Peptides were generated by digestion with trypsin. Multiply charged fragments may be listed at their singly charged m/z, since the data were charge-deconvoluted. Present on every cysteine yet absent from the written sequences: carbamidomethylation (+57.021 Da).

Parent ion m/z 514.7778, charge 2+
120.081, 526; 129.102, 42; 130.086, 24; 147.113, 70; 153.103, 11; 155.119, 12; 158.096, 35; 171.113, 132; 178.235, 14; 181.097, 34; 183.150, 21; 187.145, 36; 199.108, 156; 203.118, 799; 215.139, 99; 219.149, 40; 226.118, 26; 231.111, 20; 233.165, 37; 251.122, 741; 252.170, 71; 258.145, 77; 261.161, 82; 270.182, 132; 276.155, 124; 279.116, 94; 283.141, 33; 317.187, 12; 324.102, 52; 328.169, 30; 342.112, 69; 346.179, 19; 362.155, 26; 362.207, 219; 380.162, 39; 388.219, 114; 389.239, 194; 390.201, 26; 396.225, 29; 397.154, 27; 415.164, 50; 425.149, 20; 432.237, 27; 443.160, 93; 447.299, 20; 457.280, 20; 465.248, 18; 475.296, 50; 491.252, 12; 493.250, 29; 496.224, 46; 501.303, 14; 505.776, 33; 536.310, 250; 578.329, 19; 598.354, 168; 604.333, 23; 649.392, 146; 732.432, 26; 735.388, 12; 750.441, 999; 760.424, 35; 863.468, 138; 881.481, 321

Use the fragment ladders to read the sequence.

At charge 2+, a precursor m/z of 514.7778 gives a neutral mass of 1027.541 Da.

y ions in order from the C-terminus, measured from water plus a proton (19.018):
y1 147.113: +128.095 = K
y2 276.155: +129.042 = E
y3 389.239: +113.084 = L/I
y4 536.310: +147.071 = F
y5 649.392: +113.082 = L/I
y6 750.441: +101.049 = T
y7 881.481: +131.040 = M
From the final y ion to the whole peptide (MH+): 147.07 = F

b series, read from the N-terminus, beginning at a proton (1.007):
b2 279.116: +278.109 = possibly D + Y, or F + M (order not shown)
b3 380.162: +101.046 = T
b4 493.250: +113.088 = L/I

So the match is FMTLFLEK, and its mass works out to 1027.541 Da. Caveat: nothing in these steps tells L from I.

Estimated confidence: very high, 99%
Peaks accounted for:
  750.441 y6
  251.122 a2
  120.081 F immonium
  881.481 y7
  536.310 y4
  362.207 TLF internal
  389.239 y3
  649.392 y5
  863.468 y7-18
  276.155 y2
  215.139 TL internal
  279.116 b2
  261.161 LF internal
  258.145 y2-18
  147.113 y1
  129.102 y1-18
  380.162 b3
  233.165 LF-28 internal
  187.145 TL-28 internal
  505.776 precursor-18^2
  328.169 MTL-18 internal
  493.250 b4
  432.237 y7-18^2
  390.201 FLE internal
  362.155 b3-18
  732.432 y6-18
  130.086 y1-17
  346.179 MTL internal
  735.388 b6-18